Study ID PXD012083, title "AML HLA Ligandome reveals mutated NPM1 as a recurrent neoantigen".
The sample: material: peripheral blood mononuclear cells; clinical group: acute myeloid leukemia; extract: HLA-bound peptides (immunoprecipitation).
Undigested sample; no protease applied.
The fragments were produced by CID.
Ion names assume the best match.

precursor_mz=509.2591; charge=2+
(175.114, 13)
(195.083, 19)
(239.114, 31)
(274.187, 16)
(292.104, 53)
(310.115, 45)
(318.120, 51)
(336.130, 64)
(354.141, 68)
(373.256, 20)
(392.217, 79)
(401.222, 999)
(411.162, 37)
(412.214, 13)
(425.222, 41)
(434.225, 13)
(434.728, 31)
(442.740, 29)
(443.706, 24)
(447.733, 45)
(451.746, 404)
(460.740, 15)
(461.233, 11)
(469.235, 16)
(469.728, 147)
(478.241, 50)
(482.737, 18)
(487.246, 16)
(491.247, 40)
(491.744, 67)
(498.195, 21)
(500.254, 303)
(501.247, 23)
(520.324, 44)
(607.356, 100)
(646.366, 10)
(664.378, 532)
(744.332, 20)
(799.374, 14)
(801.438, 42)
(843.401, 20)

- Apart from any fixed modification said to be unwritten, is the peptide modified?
  No modifications to list.

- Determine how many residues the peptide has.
  A total of 9 residues.

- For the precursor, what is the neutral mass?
  M = (m/z − 1.00728) × 2 = 1016.504 Da.

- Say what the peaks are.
  * 401.222 = y7^2
* 664.378 = y6
* 451.746 = y8^2
* 500.254 = p-H2O^2
* 607.356 = y5
* 392.217 = y7-H2O^2
* 354.141 = b3
* 336.130 = b3-H2O
* 520.324 = y4
* 801.438 = y7
* 411.162 = b4
* 239.114 = internal TH
* 442.740 = y8-H2O^2
* 498.195 = b5
* 744.332 = b7
* 843.401 = b8
* 373.256 = y3
* 274.187 = y2
* 646.366 = y6-H2O

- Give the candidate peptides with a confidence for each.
  - DTHGSFVVR, firm

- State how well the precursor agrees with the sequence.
  Since the calculated m/z is 509.2592, the error works out to -0.3 ppm.